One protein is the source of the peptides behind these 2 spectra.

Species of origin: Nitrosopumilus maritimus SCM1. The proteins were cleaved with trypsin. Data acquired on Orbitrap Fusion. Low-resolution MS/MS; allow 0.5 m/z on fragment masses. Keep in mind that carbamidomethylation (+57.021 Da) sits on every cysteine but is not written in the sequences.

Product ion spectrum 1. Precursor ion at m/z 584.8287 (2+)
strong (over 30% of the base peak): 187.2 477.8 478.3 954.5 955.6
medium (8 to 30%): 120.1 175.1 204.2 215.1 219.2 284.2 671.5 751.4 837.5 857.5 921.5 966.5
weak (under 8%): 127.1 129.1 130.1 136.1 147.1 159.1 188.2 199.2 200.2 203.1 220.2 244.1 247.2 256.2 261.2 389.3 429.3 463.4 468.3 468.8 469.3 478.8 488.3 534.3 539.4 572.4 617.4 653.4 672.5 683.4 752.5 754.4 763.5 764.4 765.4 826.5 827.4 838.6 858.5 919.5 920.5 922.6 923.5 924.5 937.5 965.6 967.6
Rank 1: TLPWVRPDGK
Estimated confidence: confident, 99%
What each peak is: 147.1 is y1, 204.2 is y2, 572.4 is y5, 671.5 is y6, 857.5 is y7, 429.3 is y7(2+), 954.5 is y8, 477.8 is y8(2+), 534.3 is y9(2+), 215.1 is b2, 965.6 is b8, 129.1 is y1-H2O, 653.4 is y6-H2O, 187.2 is a2, 284.2 is a3, 159.1 is Imm-W, 672.5 is y6 M+1, 858.5 is y7 M+1, 955.6 is y8 M+1

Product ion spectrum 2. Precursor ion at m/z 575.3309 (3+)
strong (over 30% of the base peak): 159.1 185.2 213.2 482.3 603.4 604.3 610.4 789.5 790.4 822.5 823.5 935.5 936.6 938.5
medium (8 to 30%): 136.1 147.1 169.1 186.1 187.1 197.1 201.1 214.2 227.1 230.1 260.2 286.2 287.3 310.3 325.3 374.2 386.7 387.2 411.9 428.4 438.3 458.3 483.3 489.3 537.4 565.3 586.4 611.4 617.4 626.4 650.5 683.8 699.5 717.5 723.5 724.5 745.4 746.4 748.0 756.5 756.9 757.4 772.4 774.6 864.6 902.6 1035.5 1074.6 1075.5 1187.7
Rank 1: VIKPVLGDLWNDNIK
Estimated confidence: confident, 99%
What each peak is: 147.1 is y1, 260.2 is y2, 374.2 is y3, 489.3 is y4, 603.4 is y5, 902.6 is y7, 1074.6 is y9, 1187.7 is y10, 756.5 is y13(2+), 213.2 is b2, 438.3 is b4, 537.4 is b5, 650.5 is b6, 822.5 is b8, 411.9 is b8(2+), 935.5 is b9, 772.4 is y6-NH3, 185.2 is a2, 789.5 is y6 or b14(2+), 159.1 is Imm-W, 604.3 is y5 M+1, 823.5 is b8 M+1, 1075.5 is y9 M+1

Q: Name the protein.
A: Methionine adenosyltransferase (Nmar_0085, A9A124).

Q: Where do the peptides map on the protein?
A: TLPWVRPDGK (161-170), VIKPVLGDLWNDNIK (211-225).

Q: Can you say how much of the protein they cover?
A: A total of 25 of 388 residues (6%).